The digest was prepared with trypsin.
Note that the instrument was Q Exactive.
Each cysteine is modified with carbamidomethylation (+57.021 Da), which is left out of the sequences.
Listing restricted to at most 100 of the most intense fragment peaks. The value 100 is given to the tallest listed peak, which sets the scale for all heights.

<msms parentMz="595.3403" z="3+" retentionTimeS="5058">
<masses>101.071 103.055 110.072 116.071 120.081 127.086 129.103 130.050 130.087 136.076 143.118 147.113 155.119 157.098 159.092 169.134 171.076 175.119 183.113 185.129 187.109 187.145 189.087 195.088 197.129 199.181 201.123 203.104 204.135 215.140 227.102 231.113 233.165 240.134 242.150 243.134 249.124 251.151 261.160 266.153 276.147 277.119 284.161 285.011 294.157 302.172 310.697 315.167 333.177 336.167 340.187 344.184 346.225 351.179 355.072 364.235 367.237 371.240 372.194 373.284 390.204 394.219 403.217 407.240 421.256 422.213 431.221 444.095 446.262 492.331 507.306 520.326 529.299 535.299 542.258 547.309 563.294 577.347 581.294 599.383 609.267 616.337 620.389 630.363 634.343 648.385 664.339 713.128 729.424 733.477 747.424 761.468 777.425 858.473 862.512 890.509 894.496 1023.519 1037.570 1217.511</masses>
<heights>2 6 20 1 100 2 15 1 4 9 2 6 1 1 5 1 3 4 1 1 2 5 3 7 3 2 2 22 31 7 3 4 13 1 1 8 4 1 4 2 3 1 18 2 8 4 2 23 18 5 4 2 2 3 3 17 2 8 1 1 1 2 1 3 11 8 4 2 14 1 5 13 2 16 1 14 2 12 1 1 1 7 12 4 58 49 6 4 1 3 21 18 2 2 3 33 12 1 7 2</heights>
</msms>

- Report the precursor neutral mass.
  Mass (neutral) 1782.999 Da, computed as (m/z − 1.00728) × 3.

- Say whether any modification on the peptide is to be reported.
  No, nothing to report.

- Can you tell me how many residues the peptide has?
  Residues: 17.

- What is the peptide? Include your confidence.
  IIHGVGALEFLSTLEGK
P(correct): 99%

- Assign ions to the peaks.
  imm(H)	110.072
imm(F)	120.081
y1-H2O	129.103
y1-NH3	130.087
y1	147.113
internal GV	157.098
internal ST-H2O	171.076
internal LS-H2O	183.113
internal AL	185.129
y2-NH3	187.109
internal TL-CO	187.145
internal ST	189.087
internal HG	195.088
internal TL-H2O	197.129
a2	199.181
internal LS	201.123
y2	204.135
internal TL	215.140
internal FL-CO	233.165
internal GAL	242.150
internal LE	243.134
internal EF-CO	249.124
internal IH	251.151
internal FL	261.160
internal EF	277.119
internal LST-H2O	284.161
internal HGV	294.157
internal LST	302.172
y3-H2O	315.167
y3	333.177
internal TLE	344.184
b3-H2O	346.225
internal HGVG	351.179
b3	364.235
internal LEF-H2O	372.194
internal LEF	390.204
internal IHGV	407.240
b4	421.256
y4	446.262
a5	492.331
b5	520.326
y5-H2O	529.299
y5	547.309
b6	577.347
y6-H2O	616.337
a7	620.389
y6	634.343
b7	648.385
a8	733.477
y7	747.424
b8	761.468
a9	862.512
b9	890.509
y8	894.496
b10	1037.570

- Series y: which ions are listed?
  y1, y2, y3, y4, y5, y6, y7 and y8.

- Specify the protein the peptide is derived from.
  Alcohol dehydrogenase iron-type/glycerol dehydrogenase GldA domain-containing protein (HMPREF9195_01532, A0AA87TG55, Treponema medium), residues 12 to 28.

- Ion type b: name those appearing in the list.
  b3, b4, b5, b6, b7, b8, b9 and b10.